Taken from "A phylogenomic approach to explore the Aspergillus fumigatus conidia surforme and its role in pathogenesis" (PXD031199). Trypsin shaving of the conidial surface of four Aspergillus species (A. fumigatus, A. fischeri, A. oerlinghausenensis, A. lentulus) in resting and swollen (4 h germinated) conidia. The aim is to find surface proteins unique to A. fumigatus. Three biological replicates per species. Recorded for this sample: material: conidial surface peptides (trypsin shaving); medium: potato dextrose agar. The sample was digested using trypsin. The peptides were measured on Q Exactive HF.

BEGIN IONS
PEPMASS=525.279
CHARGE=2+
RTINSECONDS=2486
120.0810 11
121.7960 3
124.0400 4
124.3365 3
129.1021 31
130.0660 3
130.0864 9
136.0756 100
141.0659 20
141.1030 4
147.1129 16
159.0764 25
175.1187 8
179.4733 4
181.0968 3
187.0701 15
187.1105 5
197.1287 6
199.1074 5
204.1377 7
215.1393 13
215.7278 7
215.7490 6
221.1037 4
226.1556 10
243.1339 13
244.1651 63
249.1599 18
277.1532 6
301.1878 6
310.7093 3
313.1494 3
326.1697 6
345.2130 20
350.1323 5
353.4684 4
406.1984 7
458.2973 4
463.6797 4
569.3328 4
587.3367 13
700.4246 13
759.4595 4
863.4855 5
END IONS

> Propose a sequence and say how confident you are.
1) GEYLEITPK, very likely

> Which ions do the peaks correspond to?
y1-H2O (129.1021); y1-NH3 (130.0864); Imm-Y (136.0756); y1 (147.1129); a2 (159.0764); internal TP-H2O (181.0968); b2 (187.0701); internal IT-H2O (197.1287); internal TP (199.1074); internal IT (215.1393); y2-H2O (226.1556); internal LE (243.1339); y2 (244.1651); internal YL-CO (249.1599); internal YL (277.1532); y3 (345.2130); b3 (350.1323); internal EYL (406.1984); y4 (458.2973); y5-H2O (569.3328); y5 (587.3367); y6 (700.4246); y7 (863.4855)